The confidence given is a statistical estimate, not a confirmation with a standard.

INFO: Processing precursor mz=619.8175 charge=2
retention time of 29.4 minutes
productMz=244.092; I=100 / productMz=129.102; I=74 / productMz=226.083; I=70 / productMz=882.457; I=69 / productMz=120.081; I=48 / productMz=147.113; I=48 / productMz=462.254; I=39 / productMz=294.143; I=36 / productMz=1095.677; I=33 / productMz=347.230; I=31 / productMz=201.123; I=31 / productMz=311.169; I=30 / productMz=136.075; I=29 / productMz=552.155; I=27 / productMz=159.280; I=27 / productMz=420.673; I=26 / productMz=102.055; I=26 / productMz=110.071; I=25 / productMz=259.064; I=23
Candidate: ENISSFVDLSK, 99%
Modifications: none; Precursor error: +1.1 ppm; Bonds covered: 5 of 10; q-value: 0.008; Order taken from the database: E1-N2, S4-V7, L9-S10
Labelled peaks:
147.113	y1
347.230	y3
462.254	y4
882.457	y8
244.092	b2
129.102	y1-H2O
226.083	b2-H2O
102.055	a1
201.123	int(IS)
120.081	F immonium

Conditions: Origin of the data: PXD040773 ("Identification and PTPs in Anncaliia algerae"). Sample: Anncaliia algerae. Spores germinated 2 h at 20 °C; polar tubes sonicated and purified by centrifugation; proteins extracted (total SDS/DTT, SDS, or sequential SDS then DTT), trypsin digested; nano-LC C18, Q Exactive HF-X, data-dependent acquisition, Mascot search. Protein digestion was performed with trypsin. Fragmentation was done with HCD.